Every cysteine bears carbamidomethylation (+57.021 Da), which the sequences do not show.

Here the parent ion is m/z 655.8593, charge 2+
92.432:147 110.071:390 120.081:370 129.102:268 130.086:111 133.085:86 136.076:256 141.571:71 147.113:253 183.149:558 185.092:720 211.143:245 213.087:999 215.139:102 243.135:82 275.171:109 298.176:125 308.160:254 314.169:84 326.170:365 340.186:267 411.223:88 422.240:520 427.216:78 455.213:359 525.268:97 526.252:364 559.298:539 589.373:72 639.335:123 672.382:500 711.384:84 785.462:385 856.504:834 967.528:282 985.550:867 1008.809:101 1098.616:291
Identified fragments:
m/z 213.087: b2
m/z 985.550: y9
m/z 856.504: y8
m/z 185.092: a2
m/z 183.149: internal PI-CO
m/z 559.298: y5
m/z 422.240: y4
m/z 672.382: y6
m/z 110.071: imm H
m/z 785.462: y7
m/z 120.081: imm F
m/z 326.170: b3
m/z 526.252: b5
m/z 455.213: b4
m/z 967.528: y9-H2O
m/z 129.102: y1-H2O
m/z 340.186: internal PIE
m/z 308.160: b3-H2O
m/z 147.113: y1
m/z 211.143: internal PI
m/z 298.176: a3
m/z 639.335: b6
m/z 130.086: y1-NH3
m/z 275.171: y3
m/z 215.139: internal IE-CO
m/z 411.223: internal PIEA
m/z 314.169: internal IEA
m/z 243.135: internal IE
m/z 427.216: a4
Putative peptide: DPIEAILHFGAK
Certainty: 0.99
Other contenders: none
Modified residues: none
Calculated mass: 1309.7030 Da
Precursor mass error: +0.8 ppm
Cleavages seen: 9 of 11
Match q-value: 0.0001
Order not shown by the fragments: D1-P2, G10-A11

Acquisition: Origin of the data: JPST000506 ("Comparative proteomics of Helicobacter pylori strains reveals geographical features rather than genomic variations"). Digested with trypsin.